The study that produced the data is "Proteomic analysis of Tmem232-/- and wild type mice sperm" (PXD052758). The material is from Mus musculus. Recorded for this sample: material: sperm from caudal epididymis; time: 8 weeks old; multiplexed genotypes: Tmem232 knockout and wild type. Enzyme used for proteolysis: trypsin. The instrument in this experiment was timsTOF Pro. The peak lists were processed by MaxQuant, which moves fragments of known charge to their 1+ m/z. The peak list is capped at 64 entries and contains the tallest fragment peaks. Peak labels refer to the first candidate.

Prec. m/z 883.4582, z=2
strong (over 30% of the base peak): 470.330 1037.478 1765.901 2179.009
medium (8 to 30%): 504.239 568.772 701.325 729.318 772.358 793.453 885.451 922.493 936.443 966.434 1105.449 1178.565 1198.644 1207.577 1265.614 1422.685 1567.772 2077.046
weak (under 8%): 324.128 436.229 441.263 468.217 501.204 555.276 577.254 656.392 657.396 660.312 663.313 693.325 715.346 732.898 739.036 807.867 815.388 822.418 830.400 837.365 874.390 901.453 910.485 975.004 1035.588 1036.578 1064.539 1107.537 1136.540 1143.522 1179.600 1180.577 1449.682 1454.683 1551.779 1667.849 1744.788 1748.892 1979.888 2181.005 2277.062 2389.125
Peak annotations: 936.443 [y7] | 1064.539 [y8] | 1178.565 [y9] | 1454.683 [y11] | 1567.772 [y12] | 441.263 [b4] | 1765.901 [precursor]
Interpretation: VVIEFNKDQLEEFR
Reliability: probable
PTMs: none | Theoretical neutral mass: 1764.9046 Da | Error: -1.6 ppm | Bonds covered: 6 of 13 | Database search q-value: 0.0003 | Organism: Mus musculus | Stretches of unproven order: D8-R14